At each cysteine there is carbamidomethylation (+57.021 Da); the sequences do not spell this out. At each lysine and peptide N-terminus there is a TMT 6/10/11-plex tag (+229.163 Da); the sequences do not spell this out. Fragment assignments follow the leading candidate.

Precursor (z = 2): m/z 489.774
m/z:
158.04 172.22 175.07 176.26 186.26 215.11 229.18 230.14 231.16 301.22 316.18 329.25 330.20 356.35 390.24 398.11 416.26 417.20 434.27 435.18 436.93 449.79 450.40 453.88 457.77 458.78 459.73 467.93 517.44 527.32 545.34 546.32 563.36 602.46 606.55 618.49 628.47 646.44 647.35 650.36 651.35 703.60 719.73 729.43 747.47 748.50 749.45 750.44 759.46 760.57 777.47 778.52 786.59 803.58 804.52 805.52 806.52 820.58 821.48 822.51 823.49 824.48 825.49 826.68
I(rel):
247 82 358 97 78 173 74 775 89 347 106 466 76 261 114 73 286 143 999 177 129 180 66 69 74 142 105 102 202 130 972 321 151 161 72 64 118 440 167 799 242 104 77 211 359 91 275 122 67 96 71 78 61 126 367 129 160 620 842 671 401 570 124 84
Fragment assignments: y1 (175.07) | y4 (434.27) | y5 (563.36) | y6 (650.36) | b1 (329.25) | b2 (416.26) | b3 (545.34) | b4 (646.44) | b5 (747.47) | b6 (804.52) | y2-NH3 (215.11) | y3-NH3 (316.18) | b3-H2O (527.32) | b4-H2O (628.47) | b5-H2O (729.43) | b6-H2O (786.59) | a1 (301.22) | a3 (517.44) | a4 (618.49) | y4 isotope (435.18) | b3 isotope (546.32) | b4 isotope (647.35) | y6 isotope (651.35) | b5 isotope (748.50) | b6 isotope (805.52)
ID: VSETTGR
Probability correct: 0.99
Modifications: only the fixed ones; Monoisotopic mass: 977.5345 Da; Matched intensity: 50%; Bonds covered: 6 of 6; From protein: Elongation factor G, mitochondrial (PCAL00307_LOCUS8119, A0A7S4E6M3); Species: Pelagomonas calceolata

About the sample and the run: The material is from Pelagomonas calceolata. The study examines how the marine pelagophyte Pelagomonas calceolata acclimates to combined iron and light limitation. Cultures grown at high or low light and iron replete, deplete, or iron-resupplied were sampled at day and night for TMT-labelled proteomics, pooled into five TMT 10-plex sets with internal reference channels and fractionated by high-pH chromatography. Experimental condition: strain: CCMP1756; material: cells; medium: Aquil synthetic seawater; mixed conditions: iron replete, deplete and resupply at high and low light, day and night, plus pooled reference; fraction: 10. Digested with trypsin. Run on LTQ Orbitrap Velos, fragmented with CID. The fragment scans are low resolution (about ±0.5 m/z).